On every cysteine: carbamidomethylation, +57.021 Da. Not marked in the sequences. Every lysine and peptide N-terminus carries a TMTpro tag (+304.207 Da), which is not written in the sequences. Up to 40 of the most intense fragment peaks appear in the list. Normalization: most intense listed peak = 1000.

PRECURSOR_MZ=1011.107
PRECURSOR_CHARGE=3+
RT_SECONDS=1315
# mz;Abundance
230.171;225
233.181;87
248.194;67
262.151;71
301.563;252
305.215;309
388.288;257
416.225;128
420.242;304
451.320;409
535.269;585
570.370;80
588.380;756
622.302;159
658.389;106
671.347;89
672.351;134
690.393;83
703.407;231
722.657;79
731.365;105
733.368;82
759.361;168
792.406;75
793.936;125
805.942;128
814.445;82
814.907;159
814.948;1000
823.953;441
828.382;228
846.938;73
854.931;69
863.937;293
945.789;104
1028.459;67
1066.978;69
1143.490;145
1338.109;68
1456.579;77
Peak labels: intact tag (305.215) | b1 (420.242) | y1 (451.320) | b2 (535.269) | y2-H2O (570.370) | y2 (588.380) | b3 (622.302) | y6(2+) (690.393) | y3 (703.407) | a4 (731.365) | b4 (759.361) | internal DEKD (792.406) | b5-H3PO4 (828.382) | y9-H3PO4(2+) (846.938) | b7-H3PO4 (1028.459) | b8-H3PO4 (1143.490)
Possible sequences:
1) DDSHS[Phospho]AEDS[Phospho]EDEKDDHK (0.99)
Elemental formula: C99[13C]21H188N26[15N]6O54P2
Calculated mass: 3030.2951 Da
Explained intensity: 47%
Backbone bonds with an ion: 8 of 16
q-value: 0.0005
Source protein: Nuclear ubiquitous casein and cyclin-dependent kinase substrate 1 (Nucks1, Q80XU3)
Position in protein: 71-87
Species: Mus musculus
Residues the ladder does not order: S5-D11, E12-D14

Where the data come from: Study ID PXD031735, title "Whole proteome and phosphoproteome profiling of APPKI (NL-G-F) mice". Organism of origin: Mus musculus. Recorded for this sample: material: brain. Digest: trypsin. Spectra were acquired by HCD fragmentation; the instrument was Q Exactive HF.